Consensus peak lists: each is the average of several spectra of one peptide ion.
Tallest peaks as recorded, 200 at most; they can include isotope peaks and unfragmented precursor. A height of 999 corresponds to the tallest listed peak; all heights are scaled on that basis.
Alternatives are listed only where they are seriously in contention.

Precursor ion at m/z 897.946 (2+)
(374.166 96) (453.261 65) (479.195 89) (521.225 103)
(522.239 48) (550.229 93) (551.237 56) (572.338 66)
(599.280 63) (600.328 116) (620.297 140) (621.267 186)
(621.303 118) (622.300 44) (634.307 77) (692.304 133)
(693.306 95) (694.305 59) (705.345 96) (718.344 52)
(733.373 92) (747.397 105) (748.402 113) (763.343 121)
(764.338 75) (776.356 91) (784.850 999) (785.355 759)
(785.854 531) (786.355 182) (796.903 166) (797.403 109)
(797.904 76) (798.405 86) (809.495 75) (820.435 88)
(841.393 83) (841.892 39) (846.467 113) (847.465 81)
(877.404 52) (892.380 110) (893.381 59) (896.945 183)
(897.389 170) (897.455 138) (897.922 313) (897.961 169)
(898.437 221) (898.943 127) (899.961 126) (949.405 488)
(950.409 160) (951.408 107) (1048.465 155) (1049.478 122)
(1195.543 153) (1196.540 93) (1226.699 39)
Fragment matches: 784.850 y15²⁺, 785.355 y15²⁺+i, 785.854 y15²⁺+2i, 949.405 y10, 897.922 precursor²⁺, 898.437 precursor²⁺+i, 621.267 y6, 786.355 y15²⁺+3i, 950.409 y10+i, 1048.465 y11, 1195.543 y12, 620.297 int PEFFV, 692.304 y7, 898.943 precursor²⁺+2i, 1049.478 y11+i, 763.343 y8, 621.303 int PEFFV+i, 600.328 b5, 846.467 b7, 892.380 y9, 951.408 y10+2i, 747.397 b6, 521.225 int PEFF, 374.166 int PEF, 693.306 y7+i, 550.229 y5, 1196.540 y12+i, 479.195 y4, 841.393 y16²⁺, 847.465 b7+i, 764.338 y8+i, 572.338 a5, 453.261 b4, 694.305 y7+2i, 893.381 y9+i, 551.237 y5+i, 622.300 int PEFFV+2i, 841.892 y16²⁺+i
First choice: LLPEFFVGEAAAASGC[+57.0215]R (prob. 99%)

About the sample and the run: Origin (species): Zea mays. Fragmentation by CID.